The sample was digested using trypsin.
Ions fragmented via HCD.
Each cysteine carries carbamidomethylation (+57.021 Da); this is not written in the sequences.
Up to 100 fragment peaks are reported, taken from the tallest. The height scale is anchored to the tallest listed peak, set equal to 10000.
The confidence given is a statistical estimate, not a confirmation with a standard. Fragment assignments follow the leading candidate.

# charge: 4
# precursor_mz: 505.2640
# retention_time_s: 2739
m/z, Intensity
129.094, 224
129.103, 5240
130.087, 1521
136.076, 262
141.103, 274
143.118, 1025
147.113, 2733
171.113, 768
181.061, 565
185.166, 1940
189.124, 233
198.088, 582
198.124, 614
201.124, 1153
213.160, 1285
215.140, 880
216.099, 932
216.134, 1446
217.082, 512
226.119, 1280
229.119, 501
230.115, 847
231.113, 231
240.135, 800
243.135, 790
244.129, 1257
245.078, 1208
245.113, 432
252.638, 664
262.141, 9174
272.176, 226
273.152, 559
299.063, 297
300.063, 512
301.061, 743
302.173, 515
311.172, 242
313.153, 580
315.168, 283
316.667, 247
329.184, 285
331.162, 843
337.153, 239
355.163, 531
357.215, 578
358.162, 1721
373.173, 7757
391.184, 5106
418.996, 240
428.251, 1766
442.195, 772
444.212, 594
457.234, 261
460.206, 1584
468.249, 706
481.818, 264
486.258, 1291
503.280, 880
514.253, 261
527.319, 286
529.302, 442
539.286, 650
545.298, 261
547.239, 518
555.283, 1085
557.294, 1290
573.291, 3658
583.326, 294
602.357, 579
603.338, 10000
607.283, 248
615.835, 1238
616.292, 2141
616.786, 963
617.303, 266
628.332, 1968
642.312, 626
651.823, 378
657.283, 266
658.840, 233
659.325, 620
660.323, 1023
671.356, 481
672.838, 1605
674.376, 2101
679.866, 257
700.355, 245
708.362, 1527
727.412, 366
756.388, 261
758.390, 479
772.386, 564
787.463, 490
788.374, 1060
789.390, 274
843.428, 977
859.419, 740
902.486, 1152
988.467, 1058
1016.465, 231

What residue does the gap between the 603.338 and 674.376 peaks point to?
Gap of 71.038 observed, consistent with residue mass 71.037 for alanine (A).

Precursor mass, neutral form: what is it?
2017.027 Da, which is the difference m/z − 1.00728 multiplied by 4.

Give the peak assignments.
y1-H2O at 129.10, y1-NH3 at 130.09, int(AV-CO) at 143.12, y1 at 147.11, int(AV) at 171.11, int(VL-CO) at 185.17, int(SQ-H2O) at 198.09, b2-H2O at 198.12, int(LS) at 201.12, int(VL) at 213.16, int(EL-CO) at 215.14, int(SQ) at 216.10, b2 at 216.13, int(DE-CO) at 217.08, int(DL) at 229.12, int(EL) at 243.14, y2-H2O at 244.13, int(DE) at 245.08, y2-NH3 at 245.11, y4++ at 252.64, y2 at 262.14, y5++ at 302.17, int(LSQ-H2O) at 311.17, b3-H2O at 313.15, int(LSQ) at 329.18, b3 at 331.16, int(KDL) at 357.22, int(DEL) at 358.16, y3-H2O at 373.17, y3 at 391.18, int(KDLA) at 428.25, b4-H2O at 442.20, int(AEKD) at 444.21, int(VLQ(deam)D) at 457.23, b4 at 460.21, y4-H2O at 486.26, a5 at 545.30, b5-H2O at 555.28, b5 at 573.29, y5 at 603.34, y11++ at 615.84, b11++ at 616.29, b6-H2O at 642.31, b6 at 660.32, y12-NH3++ at 671.36, b12++ at 672.84, y6 at 674.38, y12++ at 679.87, b13++ at 708.36, y7 at 787.46, b7 at 788.37, b8 at 859.42, y8 at 902.49, b9 at 988.47

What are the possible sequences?
1. SKDELSQAEKDLAVLQ(deam)DK	99%

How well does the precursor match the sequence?
By calculation the m/z is 505.2627, which means an error of +2.7 ppm.

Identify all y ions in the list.
y1, y2, y3, y4, y5, y6, y7, y8, y11 and y12.